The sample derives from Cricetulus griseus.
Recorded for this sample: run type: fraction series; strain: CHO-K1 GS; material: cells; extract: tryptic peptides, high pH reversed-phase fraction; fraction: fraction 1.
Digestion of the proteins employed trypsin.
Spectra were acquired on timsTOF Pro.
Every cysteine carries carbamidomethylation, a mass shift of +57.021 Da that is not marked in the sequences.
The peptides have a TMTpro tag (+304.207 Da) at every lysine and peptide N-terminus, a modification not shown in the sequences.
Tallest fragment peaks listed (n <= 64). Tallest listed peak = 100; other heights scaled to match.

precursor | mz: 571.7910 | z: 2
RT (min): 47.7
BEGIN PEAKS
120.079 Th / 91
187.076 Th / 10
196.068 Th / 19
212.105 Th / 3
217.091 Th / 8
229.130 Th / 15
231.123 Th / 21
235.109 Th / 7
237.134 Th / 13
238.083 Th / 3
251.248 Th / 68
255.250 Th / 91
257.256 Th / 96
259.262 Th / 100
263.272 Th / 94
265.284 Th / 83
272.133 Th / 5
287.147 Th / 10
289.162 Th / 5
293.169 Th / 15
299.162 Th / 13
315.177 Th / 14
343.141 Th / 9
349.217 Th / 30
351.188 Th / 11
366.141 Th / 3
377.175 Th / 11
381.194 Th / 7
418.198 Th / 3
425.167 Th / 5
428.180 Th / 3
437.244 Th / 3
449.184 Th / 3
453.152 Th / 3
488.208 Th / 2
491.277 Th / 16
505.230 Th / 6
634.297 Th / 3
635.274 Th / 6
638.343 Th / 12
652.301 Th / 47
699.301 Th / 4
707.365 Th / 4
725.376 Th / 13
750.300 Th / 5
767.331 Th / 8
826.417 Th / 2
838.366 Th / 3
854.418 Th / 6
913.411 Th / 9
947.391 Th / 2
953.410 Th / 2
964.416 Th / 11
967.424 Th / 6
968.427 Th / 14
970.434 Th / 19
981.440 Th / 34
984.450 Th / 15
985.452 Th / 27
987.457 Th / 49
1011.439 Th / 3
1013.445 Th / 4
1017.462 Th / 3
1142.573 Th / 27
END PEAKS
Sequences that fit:
1. ADFSENR (confidence 0.99)
Modifications: only the fixed ones; Chemical formula: C42[13C]7H76N12[15N]2O17; Calculated mass: 1141.5688 Da; Precursor error: -1.2 ppm; Cleavages seen: 5 of 6; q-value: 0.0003; Neutral mass: 1141.567 Da; Residues whose order the peaks leave open: N6-R7
Explained peaks:
| m/z | ion |
|---|---|
| 289.162 | y2 +NR |
| 418.198 | y3 +E |
| 505.230 | y4 +S |
| 652.301 | y5 +F |
| 767.331 | y6 +D |
| 491.277 | b2 +AD |
| 638.343 | b3 +F |
| 725.376 | b4 +S |
| 854.418 | b5 +E |
| 272.133 | y2-17 |
| 488.208 | y4-17 |
| 634.297 | y5-18 |
| 635.274 | y5-17 |
| 750.300 | y6-17 |
| 707.365 | b4-18 |
| 1142.573 | precursor |
| 120.079 | Imm-F |